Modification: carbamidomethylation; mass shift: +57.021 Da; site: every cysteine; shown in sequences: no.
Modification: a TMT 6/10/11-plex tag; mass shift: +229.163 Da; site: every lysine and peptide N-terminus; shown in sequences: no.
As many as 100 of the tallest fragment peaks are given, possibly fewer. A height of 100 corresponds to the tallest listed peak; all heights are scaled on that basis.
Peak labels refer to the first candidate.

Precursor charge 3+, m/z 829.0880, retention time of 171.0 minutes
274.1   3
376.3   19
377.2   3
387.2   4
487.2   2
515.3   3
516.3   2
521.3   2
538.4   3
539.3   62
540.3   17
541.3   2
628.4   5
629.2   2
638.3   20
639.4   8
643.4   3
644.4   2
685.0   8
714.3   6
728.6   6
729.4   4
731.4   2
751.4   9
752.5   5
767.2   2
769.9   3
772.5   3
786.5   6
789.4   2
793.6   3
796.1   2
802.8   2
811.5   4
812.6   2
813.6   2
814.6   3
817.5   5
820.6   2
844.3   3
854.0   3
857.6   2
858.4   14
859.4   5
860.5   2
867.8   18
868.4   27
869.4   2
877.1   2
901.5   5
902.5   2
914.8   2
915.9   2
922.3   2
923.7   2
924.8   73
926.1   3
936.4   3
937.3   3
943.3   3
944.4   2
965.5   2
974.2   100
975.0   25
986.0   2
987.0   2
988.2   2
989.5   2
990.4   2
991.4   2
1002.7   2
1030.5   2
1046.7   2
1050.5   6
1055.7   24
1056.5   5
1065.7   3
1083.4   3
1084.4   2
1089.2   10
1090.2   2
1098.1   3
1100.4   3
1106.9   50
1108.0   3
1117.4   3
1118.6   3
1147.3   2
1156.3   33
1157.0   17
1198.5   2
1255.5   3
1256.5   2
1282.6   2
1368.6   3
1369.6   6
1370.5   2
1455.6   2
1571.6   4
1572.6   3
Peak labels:
b15^2 974.2
b14^2 924.8
y2 539.3
b16^2 1055.7
y3 638.3
y1 376.3
b13^2 867.8
y2+i 540.3
b6 858.4
y4 751.4
y3+i 639.4
b6+i 859.4
y4+i 752.5
b12 1571.6
y6^2 515.3
b12+i 1572.6
y11^2 814.6
y1+i 377.2
Ranked matches: {"EGAEIEPWEDADYLVYK": "almost certain, 99%"}
Mods: only the fixed ones
Calculated mass: 2484.2466 Da
Precursor error: -1.8 ppm
Intensity explained: 51%
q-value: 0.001
Source protein: USP6 N-terminal-like protein (USP6NL, Q92738)
Organism: Homo sapiens
Neutral mass: 2484.242 Da
Residues whose order the peaks leave open: E1-E6, P7-A11

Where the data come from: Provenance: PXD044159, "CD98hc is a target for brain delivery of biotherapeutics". organism=Homo sapiens. The study engineers an Fc-based transport vehicle binding CD98hc (SLC3A2) to carry antibodies across the blood-brain barrier, and characterises its kinetics and biodistribution in knock-in mice and cynomolgus monkeys. These runs are TMT-multiplexed proteomics of isolated brain vessels (capillaries), likely used to profile membrane transporter targets such as CD98hc at the blood-brain barrier. The runs are two TMT sets, each split into 8 high-pH fractions. The proteins had been digested by trypsin. For these measurements the instrument was Orbitrap Fusion and fragmentation was done by CID. Fragments were measured at unit resolution, so match them within 0.5 m/z.